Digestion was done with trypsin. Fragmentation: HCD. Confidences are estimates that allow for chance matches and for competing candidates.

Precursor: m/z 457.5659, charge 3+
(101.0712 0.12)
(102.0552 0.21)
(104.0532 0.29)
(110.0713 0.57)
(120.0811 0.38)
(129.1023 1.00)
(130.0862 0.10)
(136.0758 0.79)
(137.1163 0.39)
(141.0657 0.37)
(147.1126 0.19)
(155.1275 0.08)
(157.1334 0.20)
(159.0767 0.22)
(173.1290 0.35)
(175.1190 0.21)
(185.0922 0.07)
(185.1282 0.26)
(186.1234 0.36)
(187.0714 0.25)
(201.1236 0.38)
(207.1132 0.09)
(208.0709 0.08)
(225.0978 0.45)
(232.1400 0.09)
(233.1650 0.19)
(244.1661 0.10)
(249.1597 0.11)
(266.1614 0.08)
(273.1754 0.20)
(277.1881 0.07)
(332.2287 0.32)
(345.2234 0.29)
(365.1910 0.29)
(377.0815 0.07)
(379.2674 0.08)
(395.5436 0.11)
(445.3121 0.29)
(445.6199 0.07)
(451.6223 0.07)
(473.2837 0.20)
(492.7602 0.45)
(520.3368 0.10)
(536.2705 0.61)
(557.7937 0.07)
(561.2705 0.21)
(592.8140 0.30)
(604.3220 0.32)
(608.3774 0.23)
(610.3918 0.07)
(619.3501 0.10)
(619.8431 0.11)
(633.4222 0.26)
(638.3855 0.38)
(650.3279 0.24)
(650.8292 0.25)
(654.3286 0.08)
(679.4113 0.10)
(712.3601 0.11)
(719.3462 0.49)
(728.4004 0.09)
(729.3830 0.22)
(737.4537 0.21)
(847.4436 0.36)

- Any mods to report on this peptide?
  Yes - deamidation on N2.

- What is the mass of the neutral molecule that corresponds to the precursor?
  Taking the proton mass 1.00728 off the m/z and then multiplying by 3 gives 1369.676 Da.

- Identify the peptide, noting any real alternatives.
  AN[Deamidated]ISHKDMQLGR (very strong)

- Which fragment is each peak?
  101.0712 = immonium Q | 104.0532 = immonium M | 110.0713 = immonium H | 159.0767 = a2 | 175.1190 = y1 | 187.0714 = b2 | 232.1400 = y2 | 345.2234 = y3 | 395.5436 = y10 3+ | 473.2837 = y4 | 492.7602 = y8 2+ | 536.2705 = y9 2+ | 561.2705 = b10-H2O 2+ | 592.8140 = y10 2+ | 604.3220 = y5 | 650.3279 = y11 2+ | 650.8292 = y11 2+ M+1 | 719.3462 = y6 | 847.4436 = y7